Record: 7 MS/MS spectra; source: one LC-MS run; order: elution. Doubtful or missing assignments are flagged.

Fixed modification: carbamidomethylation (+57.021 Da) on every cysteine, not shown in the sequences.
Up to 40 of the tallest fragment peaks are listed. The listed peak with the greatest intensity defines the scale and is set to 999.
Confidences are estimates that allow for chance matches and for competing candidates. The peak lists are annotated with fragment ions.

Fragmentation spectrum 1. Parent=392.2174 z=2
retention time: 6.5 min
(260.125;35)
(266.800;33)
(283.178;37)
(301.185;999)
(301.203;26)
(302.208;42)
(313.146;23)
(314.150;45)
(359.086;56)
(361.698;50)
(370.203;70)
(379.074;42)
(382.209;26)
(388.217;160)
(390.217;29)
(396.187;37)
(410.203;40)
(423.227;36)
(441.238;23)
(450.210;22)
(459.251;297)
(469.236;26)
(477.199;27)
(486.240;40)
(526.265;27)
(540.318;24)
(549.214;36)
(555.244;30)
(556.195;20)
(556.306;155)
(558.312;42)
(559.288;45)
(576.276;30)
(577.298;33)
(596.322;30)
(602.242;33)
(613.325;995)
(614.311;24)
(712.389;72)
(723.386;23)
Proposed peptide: unknown

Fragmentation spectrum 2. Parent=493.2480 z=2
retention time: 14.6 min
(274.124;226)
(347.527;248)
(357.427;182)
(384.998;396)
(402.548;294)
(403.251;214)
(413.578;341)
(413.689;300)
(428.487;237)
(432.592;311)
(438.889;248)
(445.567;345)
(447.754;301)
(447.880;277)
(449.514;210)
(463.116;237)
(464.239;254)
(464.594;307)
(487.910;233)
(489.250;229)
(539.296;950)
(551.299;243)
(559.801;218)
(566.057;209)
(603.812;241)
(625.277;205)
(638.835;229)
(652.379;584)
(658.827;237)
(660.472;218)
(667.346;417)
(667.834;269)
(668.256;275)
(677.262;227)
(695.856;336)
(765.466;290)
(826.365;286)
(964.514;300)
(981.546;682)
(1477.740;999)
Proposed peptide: no peptide assigned

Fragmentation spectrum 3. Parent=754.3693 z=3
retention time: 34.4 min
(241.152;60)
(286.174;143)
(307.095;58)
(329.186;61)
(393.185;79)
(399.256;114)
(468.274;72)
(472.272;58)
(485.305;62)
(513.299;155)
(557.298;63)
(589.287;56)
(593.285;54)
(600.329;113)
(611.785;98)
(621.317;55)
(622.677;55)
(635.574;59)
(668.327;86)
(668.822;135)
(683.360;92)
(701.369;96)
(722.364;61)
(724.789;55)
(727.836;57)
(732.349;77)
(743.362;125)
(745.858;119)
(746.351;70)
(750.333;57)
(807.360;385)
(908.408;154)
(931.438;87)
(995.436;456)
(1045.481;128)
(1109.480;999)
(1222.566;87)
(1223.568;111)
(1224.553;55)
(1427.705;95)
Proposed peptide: no reliable match

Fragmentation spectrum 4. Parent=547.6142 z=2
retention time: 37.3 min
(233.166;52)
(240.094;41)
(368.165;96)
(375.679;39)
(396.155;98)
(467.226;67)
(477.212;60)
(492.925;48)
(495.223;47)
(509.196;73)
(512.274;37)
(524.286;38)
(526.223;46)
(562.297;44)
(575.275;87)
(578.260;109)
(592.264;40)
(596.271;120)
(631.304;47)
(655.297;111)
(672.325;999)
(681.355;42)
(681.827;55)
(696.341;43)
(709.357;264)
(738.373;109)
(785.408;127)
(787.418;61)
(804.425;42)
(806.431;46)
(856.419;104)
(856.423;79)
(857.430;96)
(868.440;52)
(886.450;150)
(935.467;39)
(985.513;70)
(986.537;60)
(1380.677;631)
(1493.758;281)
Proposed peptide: not identified

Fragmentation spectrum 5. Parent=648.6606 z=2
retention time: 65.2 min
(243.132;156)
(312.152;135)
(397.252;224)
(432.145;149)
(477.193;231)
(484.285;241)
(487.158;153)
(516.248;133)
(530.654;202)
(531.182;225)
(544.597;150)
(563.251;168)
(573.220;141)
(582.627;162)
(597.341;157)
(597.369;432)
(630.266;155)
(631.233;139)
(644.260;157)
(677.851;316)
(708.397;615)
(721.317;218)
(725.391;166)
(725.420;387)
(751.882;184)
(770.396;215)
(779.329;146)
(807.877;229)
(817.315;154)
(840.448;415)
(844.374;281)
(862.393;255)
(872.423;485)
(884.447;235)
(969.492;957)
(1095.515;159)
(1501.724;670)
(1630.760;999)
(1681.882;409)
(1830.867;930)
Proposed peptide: unassigned

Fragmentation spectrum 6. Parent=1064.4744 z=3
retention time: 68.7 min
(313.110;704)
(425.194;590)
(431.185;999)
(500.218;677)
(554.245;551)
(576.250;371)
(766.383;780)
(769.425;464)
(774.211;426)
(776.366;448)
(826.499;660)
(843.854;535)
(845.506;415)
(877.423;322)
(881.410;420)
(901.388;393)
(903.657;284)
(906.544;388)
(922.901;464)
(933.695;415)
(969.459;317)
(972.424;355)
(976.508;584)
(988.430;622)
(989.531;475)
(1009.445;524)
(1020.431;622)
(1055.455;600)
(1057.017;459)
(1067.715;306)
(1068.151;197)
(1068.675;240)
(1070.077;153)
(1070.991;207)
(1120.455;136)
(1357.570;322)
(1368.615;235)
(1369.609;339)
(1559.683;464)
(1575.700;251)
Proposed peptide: no reliable match

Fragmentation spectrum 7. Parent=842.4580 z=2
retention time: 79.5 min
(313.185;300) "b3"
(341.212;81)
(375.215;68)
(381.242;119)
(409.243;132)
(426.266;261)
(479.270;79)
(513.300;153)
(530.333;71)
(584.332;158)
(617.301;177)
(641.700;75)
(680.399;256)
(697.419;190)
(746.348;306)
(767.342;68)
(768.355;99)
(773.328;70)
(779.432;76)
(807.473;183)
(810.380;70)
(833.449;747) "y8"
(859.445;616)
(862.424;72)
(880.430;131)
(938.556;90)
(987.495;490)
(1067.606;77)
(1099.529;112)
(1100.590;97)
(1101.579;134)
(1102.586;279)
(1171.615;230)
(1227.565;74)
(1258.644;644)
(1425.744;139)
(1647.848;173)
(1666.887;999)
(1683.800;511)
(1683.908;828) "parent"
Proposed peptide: QALEALPQLSSGADRK
Confidence in the match: 25%
Competing matches: ARDVREQLEGLLER (prob. 15%)
Different peptides fit this precursor.

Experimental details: Biological source: Bos taurus. Protease for the digest: trypsin. Instrument of acquisition: timsTOF Pro.